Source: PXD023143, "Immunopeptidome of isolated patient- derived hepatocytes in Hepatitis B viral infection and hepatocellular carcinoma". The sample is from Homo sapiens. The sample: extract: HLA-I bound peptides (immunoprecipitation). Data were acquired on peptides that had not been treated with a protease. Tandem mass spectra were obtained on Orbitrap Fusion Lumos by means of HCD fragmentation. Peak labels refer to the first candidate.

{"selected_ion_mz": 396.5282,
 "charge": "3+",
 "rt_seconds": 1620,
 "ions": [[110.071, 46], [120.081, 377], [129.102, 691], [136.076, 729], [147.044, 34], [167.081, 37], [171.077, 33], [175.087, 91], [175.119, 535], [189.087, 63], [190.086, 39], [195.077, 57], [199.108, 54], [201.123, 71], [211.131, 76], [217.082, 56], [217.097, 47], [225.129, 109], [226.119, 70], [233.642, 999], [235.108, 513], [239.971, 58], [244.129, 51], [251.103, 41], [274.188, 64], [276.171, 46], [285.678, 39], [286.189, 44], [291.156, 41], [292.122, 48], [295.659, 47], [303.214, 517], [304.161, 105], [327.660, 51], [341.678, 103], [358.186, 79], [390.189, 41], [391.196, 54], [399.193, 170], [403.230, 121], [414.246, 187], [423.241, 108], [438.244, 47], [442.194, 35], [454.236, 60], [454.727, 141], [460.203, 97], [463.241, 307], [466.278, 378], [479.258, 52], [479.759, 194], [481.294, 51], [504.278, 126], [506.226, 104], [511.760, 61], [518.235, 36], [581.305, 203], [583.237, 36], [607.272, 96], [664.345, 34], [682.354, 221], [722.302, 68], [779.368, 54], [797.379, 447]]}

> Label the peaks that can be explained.
imm(F)	120.081
imm(Y)	136.076
y1	175.119
int. DT-CO	189.087
int. DT	217.082
y3-NH3++	225.129
y3++	233.642
a2	235.108
int. KD	244.129
int. FK	276.171
y2-NH3	286.189
y4++	291.156
y2	303.214
y5++	341.678
y8+++	358.186
y6-H2O++	390.189
b3	391.196
y6++	399.193
y7-H2O++	454.236
y7-NH3++	454.727
int. KDTD	460.203
y7++	463.241
y3	466.278
b4	506.226
y4	581.305
b5	607.272
y5-H2O	664.345
y5	682.354
b6	722.302
y6-H2O	779.368
y6	797.379

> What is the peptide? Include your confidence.
DFKDTDYKR 99%